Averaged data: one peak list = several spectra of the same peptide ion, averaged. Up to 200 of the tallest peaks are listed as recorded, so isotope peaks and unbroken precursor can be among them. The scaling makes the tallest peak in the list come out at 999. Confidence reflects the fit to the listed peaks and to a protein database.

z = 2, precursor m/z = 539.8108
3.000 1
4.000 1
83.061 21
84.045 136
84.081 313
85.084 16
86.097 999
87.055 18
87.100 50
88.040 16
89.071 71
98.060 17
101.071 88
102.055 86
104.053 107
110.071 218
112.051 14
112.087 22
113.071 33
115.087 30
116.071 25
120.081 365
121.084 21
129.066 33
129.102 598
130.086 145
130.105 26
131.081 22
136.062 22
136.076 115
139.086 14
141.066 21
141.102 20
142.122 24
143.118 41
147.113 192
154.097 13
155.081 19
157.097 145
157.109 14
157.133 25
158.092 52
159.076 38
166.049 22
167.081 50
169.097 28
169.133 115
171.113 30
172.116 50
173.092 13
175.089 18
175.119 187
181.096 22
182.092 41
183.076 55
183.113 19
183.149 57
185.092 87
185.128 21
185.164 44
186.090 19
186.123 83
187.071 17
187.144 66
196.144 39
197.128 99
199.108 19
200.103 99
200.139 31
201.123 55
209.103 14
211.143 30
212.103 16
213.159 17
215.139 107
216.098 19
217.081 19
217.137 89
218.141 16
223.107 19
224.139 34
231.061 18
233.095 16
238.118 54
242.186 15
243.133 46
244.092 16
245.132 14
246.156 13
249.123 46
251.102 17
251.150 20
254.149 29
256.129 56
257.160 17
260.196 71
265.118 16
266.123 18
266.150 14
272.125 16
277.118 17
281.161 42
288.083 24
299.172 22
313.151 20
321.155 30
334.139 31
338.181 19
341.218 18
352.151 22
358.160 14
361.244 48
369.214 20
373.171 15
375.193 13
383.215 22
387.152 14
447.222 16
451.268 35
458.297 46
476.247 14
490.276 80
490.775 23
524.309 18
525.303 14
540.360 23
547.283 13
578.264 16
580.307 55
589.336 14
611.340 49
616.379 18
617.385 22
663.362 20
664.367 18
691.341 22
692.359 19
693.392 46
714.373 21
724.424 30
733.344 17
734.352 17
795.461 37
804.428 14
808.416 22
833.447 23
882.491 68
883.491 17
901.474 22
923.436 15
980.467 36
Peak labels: [(147.113, "y1 +K"), (260.196, "y2 +I"), (361.244, "y3 +T"), (524.309, "y4 +Y"), (611.340, "y5 +S"), (724.424, "y6 +I"), (795.461, "y7 +A"), (882.491, "y8 +S"), (490.276, "y9^2 +P"), (197.128, "b2 +VP"), (129.102, "y1-18"), (130.086, "y1-17"), (242.186, "y2-18"), (266.150, "b3-18"), (169.133, "a2"), (238.118, "int(PSA-18)"), (256.129, "int(PSA)"), (334.139, "int(SYT-18)"), (352.151, "int(SYT)"), (369.214, "int(PSAI)"), (84.081, "imm(K-17)"), (86.097, "imm(L/I)"), (136.076, "imm(Y)"), (85.084, "imm(K-17) M+1"), (87.100, "imm(L/I) M+1"), (130.105, "y1-18 M+1"), (490.775, "y9^2 M+1"), (883.491, "y8 M+1")]
Sequence: VPSAISYTIK (0.99)
Modified residues: none
Molecular formula: C50H83N11O15
Calculated mass: 1077.6070 Da
Bond coverage: 9 of 9

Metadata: This one is from Escherichia coli. Precursors were fragmented using HCD.